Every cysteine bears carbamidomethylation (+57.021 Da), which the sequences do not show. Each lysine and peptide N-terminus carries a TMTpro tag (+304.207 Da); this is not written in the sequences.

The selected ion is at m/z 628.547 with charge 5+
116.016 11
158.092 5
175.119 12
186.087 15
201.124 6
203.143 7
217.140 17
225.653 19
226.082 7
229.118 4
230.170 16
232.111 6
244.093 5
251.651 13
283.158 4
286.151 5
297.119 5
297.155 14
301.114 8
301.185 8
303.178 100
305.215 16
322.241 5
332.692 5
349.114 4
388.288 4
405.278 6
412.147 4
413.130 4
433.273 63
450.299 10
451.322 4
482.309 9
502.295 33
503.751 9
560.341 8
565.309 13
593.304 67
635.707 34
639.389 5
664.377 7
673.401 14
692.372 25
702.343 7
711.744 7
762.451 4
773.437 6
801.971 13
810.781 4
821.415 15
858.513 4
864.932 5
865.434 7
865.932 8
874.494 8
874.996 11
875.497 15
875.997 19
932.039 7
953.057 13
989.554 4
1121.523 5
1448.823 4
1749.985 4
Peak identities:
| m/z | ion |
|---|---|
| 175.119 | y1 +R |
| 303.178 | y2 +Q |
| 560.341 | y9(3+) |
| 953.057 | y11(2+) +PE |
| 635.707 | y11(3+) |
| 673.401 | y12(3+) +L |
| 711.744 | y13(3+) +D |
| 773.437 | y15(3+) +NA |
| 433.273 | b1 +Q |
| 593.304 | b2 +C |
| 692.372 | b3 +V |
| 821.415 | b4 +E |
| 1121.523 | b7 +NAD |
| 158.092 | y1-NH3 |
| 286.151 | y2-NH3 |
| 405.278 | a1 |
| 565.309 | a2 |
| 664.377 | a3 |
| 186.087 | int NA |
| 201.124 | int VE-CO |
| 226.082 | int EN-H2O |
| 229.118 | int VE |
| 244.093 | int EN |
| 301.114 | int NAD |
| 305.215 | tag ion |
Likeliest peptide: QCVENADLPEGEKKPIDQR (confidence 99%)
PTMs: only the fixed ones | Cleavages seen: 10 of 18 | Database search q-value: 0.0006 | Species: Homo sapiens

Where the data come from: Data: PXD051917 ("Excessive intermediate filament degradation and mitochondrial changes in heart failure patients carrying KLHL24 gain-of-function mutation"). Sample: Homo sapiens. The proteins underwent trypsin digestion. The instrument was Orbitrap Exploris 480, and the fragmentation method was HCD.